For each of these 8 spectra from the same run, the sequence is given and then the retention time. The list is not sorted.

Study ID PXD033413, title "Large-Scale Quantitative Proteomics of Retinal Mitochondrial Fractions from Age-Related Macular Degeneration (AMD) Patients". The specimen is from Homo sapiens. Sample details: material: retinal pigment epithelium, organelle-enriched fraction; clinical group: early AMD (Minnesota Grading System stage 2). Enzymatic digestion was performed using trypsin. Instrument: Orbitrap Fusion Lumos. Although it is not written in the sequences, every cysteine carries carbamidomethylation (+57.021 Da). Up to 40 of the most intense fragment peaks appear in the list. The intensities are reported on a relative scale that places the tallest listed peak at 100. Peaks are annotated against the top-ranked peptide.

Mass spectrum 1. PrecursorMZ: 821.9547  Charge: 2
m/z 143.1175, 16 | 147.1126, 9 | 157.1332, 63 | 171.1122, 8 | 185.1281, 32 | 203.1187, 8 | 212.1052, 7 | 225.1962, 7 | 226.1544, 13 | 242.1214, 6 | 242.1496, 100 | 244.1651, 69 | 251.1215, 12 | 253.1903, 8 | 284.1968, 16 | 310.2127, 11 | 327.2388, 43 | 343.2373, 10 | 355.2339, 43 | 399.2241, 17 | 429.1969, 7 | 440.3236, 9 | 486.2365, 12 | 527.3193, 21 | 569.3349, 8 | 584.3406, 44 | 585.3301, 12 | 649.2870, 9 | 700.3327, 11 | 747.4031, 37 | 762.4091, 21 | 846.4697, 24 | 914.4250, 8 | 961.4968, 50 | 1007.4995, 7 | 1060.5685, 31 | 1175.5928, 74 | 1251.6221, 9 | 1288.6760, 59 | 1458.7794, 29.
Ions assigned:
- y1 +K, 147.1126
- y2 +P, 244.1651
- y3 +V, 343.2373
- y5 +PS, 527.3193
- y6 +G, 584.3406
- y7 +Y, 747.4031
- y8 +V, 846.4697
- y9 +D, 961.4968
- y10 +V, 1060.5685
- y11 +D, 1175.5928
- y12 +L, 1288.6760
- y14 +GL, 1458.7794
- b2 +AI, 185.1281
- b3 +G, 242.1496
- b4 +L, 355.2339
- y2-H2O, 226.1544
- a2, 157.1332
- a4, 327.2388
- int. IG-CO, 143.1175
- int. IG, 171.1122
- int. IGL, 284.1968
- int. GLLD, 399.2241
- int. DVDV, 429.1969
Sequence: AIGLLDVDVYGPSVPK 99%
RT (min): 120.5

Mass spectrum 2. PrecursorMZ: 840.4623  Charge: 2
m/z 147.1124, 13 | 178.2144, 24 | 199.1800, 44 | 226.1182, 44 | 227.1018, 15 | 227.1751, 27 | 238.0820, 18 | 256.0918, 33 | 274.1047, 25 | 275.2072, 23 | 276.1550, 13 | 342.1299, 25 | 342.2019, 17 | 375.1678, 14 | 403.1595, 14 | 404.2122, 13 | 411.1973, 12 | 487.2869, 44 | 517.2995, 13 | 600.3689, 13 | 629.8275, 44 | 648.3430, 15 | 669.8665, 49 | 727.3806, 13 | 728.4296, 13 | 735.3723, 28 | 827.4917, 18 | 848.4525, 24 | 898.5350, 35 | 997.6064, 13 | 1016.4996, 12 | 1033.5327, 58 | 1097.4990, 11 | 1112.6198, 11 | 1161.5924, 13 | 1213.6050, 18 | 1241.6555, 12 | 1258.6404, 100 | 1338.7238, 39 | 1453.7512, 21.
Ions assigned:
- y1 +K, 147.1124
- y2 +K, 275.2072
- y4 +PD, 487.2869
- y5 +L, 600.3689
- y6 +Q, 728.4296
- y7 +V, 827.4917
- y8 +A, 898.5350
- y9 +V, 997.6064
- y10 +D, 1112.6198
- y12 +PE, 1338.7238
- y12++, 669.8665
- y13 +D, 1453.7512
- y13++, 727.3806
- b2 +LL, 227.1751
- b3 +D, 342.2019
- a2, 199.1800
- int. PE, 227.1018
- int. DPE, 342.1299
Sequence: LLDPEDVAVQLPDKK 99%
Probable co-eluting peptide: EGSFPQGQLSMLQEK/2 at m/z 839.91, with b3 274.1047, y2 276.1550, y3 404.2122, y4 517.2995, y6 735.3723, y7 848.4525, y9 1033.5327, y10 1161.5924, y11 1258.6404
RT (min): 77.7

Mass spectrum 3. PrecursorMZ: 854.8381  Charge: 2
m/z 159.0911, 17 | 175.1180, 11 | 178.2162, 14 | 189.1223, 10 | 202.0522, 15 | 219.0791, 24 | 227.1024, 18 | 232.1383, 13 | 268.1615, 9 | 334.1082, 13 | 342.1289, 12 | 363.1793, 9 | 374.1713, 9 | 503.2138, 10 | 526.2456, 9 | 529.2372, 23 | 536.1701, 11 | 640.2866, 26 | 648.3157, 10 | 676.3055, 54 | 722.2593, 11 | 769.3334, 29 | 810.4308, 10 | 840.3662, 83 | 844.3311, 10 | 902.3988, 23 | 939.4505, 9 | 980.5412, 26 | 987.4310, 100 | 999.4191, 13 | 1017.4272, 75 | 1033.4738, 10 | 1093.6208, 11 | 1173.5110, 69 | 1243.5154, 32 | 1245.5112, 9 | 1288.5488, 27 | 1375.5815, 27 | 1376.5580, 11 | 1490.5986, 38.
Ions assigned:
- y1 +R, 175.1180
- y2 +G, 232.1383
- y3 +M, 363.1793
- y4 +Y, 526.2456
- y5 +N, 640.2866
- y6 +E, 769.3334
- y7 +A, 840.3662
- y8 +F, 987.4310
- y9 +W, 1173.5110
- y10 +D, 1288.5488
- y11 +S, 1375.5815
- y12 +D, 1490.5986
- b2 +AM[Oxidation], 219.0791
- b3 +D, 334.1082
- b5 +SD, 536.1701
- b6 +W, 722.2593
- W immonium, 159.0911
Sequence: AM[Oxidation]DSDWFAENYMGR 99%
RT (min): 86.1

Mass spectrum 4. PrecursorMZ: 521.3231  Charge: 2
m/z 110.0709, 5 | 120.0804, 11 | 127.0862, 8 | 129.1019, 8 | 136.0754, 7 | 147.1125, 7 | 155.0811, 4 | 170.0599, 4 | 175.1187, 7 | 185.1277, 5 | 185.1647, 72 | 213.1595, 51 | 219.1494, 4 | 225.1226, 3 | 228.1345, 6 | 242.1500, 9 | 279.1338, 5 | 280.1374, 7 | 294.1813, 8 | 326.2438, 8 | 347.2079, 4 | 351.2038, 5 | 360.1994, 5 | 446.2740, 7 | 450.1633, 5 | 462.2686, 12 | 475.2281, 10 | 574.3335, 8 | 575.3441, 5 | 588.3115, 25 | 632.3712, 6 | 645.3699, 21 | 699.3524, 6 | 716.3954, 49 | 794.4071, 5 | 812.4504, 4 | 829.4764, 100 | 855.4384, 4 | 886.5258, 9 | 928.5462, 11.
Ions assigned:
- y1 +R, 175.1187
- y4 +AIS, 446.2740
- y5 +Q, 574.3335
- y6 +A, 645.3699
- y7 +A, 716.3954
- y8 +L, 829.4764
- y9 +V, 928.5462
- b2 +IV, 213.1595
- b3 +L, 326.2438
- y8-NH3, 812.4504
- a2, 185.1647
- int. LA, 185.1277
Sequence: IVLAAQAISR 99%
RT (min): 52.9

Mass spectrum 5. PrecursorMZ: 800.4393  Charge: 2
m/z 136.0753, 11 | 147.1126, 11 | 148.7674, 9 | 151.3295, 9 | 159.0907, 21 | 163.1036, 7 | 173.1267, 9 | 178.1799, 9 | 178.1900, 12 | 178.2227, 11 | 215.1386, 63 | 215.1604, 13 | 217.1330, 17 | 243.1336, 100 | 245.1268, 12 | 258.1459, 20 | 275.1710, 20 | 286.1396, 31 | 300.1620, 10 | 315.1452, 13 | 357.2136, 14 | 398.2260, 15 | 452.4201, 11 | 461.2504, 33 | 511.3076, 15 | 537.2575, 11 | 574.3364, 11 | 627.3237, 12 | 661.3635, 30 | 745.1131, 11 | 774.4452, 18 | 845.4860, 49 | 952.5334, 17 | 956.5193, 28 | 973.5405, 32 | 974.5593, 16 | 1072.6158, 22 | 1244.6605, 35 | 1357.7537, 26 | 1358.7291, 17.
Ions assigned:
- y1 +K, 147.1126
- y2 +Q, 275.1710
- y3 +W, 461.2504
- y4 +L, 574.3364
- y5 +S, 661.3635
- y6 +L, 774.4452
- y7 +A, 845.4860
- y8 +Q, 973.5405
- y9 +V, 1072.6158
- y11 +GD, 1244.6605
- y12 +L, 1357.7537
- b2 +LE, 243.1336
- b6, 627.3237
- y2-NH3, 258.1459
- y8-NH3, 956.5193
- a2, 215.1386
- int. LGD, 286.1396
- int. WQ, 315.1452
- W immonium, 159.0907
Sequence: LELGDVQALSLWQK 99%
RT (min): 128.8

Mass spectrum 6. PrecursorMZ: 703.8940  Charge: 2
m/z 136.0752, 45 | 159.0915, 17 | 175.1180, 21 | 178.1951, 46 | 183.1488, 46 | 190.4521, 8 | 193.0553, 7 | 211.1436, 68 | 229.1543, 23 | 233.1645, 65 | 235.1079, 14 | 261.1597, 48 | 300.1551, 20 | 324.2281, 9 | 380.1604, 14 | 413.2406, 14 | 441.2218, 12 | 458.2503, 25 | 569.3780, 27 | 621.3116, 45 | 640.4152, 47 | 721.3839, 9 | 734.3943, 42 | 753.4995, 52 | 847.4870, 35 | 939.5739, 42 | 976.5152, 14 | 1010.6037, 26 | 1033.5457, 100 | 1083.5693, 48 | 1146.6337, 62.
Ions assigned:
- y1 +R, 175.1180
- y3 +PW, 458.2503
- y4 +Y, 621.3116
- y5 +I, 734.3943
- y6 +L, 847.4870
- y7 +E, 976.5152
- y8 +G, 1033.5457
- y9 +L, 1146.6337
- b2 +LF, 261.1597
- y3-NH3, 441.2218
- a2, 233.1645
- int. LGE, 300.1551
- int. LGEL, 413.2406
- Y immonium, 136.0752
- W immonium, 159.0915
Sequence: LFLGELIYPWR 99%
RT (min): 141.4

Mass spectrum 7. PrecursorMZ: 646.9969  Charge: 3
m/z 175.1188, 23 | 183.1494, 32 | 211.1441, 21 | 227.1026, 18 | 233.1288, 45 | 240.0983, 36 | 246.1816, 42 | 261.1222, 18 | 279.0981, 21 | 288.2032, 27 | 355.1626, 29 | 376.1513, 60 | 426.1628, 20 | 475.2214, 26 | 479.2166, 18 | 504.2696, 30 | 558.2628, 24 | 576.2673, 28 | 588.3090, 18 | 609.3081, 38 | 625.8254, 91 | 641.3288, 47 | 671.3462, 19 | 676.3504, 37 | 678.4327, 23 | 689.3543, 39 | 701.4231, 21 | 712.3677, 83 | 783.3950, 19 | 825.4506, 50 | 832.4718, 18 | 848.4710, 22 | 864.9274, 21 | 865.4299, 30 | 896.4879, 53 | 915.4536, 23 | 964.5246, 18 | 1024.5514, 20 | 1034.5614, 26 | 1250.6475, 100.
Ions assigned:
- y2 +VK, 246.1816
- y4 +EE, 504.2696
- y5 +H, 641.3288
- y6 +A, 712.3677
- y7 +L, 825.4506
- y8 +A, 896.4879
- y9 +Q, 1024.5514
- y11 +PE, 1250.6475
- y11++, 625.8254
- y12++ +T, 676.3504
- y14++ +DV, 783.3950
- y15++ +Y, 864.9274
- y16+++ +P, 609.3081
- b2 +LP, 211.1441
- b5 +YDV, 588.3090
- b6 +T, 689.3543
- b8 +PE, 915.4536
- b6-H2O, 671.3462
- a2, 183.1494
- int. PE, 227.1026
- int. YD, 279.0981
- int. PEQ, 355.1626
- int. PYD, 376.1513
- int. PYDV, 475.2214
- int. YDVT, 479.2166
- int. PYDVT, 576.2673
- y15++ M+1, 865.4299
Sequence: LPYDVTPEQALAHEEVK 99%
RT (min): 71.7

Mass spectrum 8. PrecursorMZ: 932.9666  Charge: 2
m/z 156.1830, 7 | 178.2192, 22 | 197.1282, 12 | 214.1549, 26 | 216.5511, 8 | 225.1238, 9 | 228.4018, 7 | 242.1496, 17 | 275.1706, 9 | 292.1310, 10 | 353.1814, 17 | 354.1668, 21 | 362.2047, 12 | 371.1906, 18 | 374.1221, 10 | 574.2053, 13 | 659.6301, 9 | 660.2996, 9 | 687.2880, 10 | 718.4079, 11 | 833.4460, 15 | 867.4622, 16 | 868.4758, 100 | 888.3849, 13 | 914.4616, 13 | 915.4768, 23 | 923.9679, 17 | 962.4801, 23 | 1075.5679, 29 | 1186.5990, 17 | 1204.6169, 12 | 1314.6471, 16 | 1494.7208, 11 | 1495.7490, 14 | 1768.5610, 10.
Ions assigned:
- y2 +QK, 275.1706
- y3 +S, 362.2047
- y6 +DKL, 718.4079
- y7 +D, 833.4460
- y8 +E, 962.4801
- y9 +L, 1075.5679
- y12 +YQQ, 1494.7208
- b2 +QL, 242.1496
- b3 +E, 371.1906
- y10-NH3, 1186.5990
- y11-NH3, 1314.6471
- b2-NH3, 225.1238
- b3-H2O, 353.1814
- b3-NH3, 354.1668
- a2, 214.1549
- prec-H2O++, 923.9679
- int. YQ, 292.1310
Sequence: QLEYQQLEDDKLSQK 99%
RT (min): 46.9